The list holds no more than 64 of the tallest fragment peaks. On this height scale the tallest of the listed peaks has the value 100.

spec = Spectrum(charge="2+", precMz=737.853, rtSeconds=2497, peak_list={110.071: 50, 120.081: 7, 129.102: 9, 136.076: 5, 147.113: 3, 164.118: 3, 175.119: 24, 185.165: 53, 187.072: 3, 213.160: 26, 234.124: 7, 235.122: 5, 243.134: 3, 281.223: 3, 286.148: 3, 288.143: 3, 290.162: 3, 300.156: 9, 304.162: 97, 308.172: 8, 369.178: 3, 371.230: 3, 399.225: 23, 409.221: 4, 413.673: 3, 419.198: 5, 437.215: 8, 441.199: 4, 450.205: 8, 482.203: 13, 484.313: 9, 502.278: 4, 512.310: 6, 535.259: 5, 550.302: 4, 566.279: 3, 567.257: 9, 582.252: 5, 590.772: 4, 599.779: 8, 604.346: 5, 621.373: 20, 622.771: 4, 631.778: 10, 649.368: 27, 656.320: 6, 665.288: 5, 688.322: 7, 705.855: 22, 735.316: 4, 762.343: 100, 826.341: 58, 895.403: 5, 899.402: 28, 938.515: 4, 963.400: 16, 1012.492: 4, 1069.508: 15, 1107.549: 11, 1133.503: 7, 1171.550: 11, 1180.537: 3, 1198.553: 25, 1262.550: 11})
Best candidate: VIEGLHPM(ox)YDER (fairly high)
Formula: C64H99N17O21S; Theoretical neutral mass: 1473.6922 Da; Backbone bonds with an ion: 9 of 11; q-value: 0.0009
Assignments:
m/z 762.343: y6-CH4SO
m/z 304.162: y2
m/z 826.341: y6
m/z 185.165: a2
m/z 110.071: imm. H
m/z 899.402: y7-CH4SO
m/z 649.368: b6
m/z 213.160: b2
m/z 1198.553: y10-CH4SO
m/z 175.119: y1
m/z 399.225: b4
m/z 705.855: parent-CH4SO^2+
m/z 621.373: a6
m/z 963.400: y7
m/z 1069.508: y9-CH4SO
m/z 482.203: y7^2+
m/z 1262.550: y10
m/z 1107.549: b10-CH4SO
m/z 1171.550: b10
m/z 631.778: y10^2+
m/z 484.313: a5
m/z 300.156: IEG internal
m/z 567.257: y9^2+
m/z 450.205: y7-CH4SO^2+
m/z 308.172: GLH internal
m/z 599.779: y10-CH4SO^2+
m/z 437.215: EGLH internal
m/z 688.322: y11^2+
m/z 1133.503: y9
m/z 512.310: b5
m/z 656.320: y11-CH4SO^2+
m/z 665.288: y5-CH4SO
m/z 535.259: y9-CH4SO^2+
m/z 582.252: y4
m/z 136.076: imm. Y
m/z 622.771: y10-H2O^2+
m/z 1012.492: y8-CH4SO
m/z 187.072: EG internal
m/z 413.673: y6^2+
m/z 371.230: a4
m/z 243.134: IE internal
m/z 286.148: y2-H2O

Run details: Proteins were cut into peptides with trypsin. Precursor fragmentation: HCD.